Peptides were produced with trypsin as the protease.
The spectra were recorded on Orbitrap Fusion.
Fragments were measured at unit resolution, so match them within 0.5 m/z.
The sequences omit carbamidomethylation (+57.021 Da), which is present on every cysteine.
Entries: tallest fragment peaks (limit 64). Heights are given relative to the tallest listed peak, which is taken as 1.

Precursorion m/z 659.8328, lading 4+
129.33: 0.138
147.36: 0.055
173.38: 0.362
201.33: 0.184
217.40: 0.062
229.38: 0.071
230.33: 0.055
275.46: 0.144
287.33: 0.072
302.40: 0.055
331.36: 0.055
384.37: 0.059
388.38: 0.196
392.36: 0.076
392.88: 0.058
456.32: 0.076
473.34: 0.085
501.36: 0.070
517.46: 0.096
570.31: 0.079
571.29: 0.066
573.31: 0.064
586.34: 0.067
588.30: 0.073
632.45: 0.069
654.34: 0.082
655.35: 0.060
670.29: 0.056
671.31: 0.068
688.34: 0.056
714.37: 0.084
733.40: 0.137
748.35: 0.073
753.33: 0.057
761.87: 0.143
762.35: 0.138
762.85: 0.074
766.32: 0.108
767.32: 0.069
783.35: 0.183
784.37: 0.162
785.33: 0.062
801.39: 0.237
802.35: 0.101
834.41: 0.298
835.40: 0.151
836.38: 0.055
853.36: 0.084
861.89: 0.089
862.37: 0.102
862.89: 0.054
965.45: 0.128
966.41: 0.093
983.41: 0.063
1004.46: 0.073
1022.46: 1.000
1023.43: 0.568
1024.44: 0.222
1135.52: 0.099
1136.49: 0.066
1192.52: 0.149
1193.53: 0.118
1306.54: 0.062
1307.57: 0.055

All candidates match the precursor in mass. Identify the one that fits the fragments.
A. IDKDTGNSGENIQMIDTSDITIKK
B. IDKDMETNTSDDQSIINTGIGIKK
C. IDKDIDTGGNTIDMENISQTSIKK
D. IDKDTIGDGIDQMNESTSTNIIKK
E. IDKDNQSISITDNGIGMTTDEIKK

Candidate E. b and y ions matched in the spectrum: 12 for A, 7 for B, 7 for C, 13 for D and 21 for E.

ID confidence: confident
Matched peaks: y3+ (388.38), b9++ (501.36), y4+ (517.46), b5+ (586.34), y5+ (632.45), b6+ (714.37), y6+ (733.40), y14++ (761.87), b7-H2O+ (783.35), b7+ (801.39), b7+ isotope (802.35), y7+ (834.41), y7+ isotope (835.40), y16-NH3++ or y16-H2O++ (853.36), y16++ (862.37), y8+ (965.45), y8+ isotope (966.41), b9-H2O+ (983.41), y9-H2O+ (1004.46), y9+ (1022.46), y9+ isotope (1023.43), y10+ (1135.52), y10+ isotope (1136.49), y11+ (1192.52), y11+ isotope (1193.53), y12+ (1306.54), y12+ isotope (1307.57)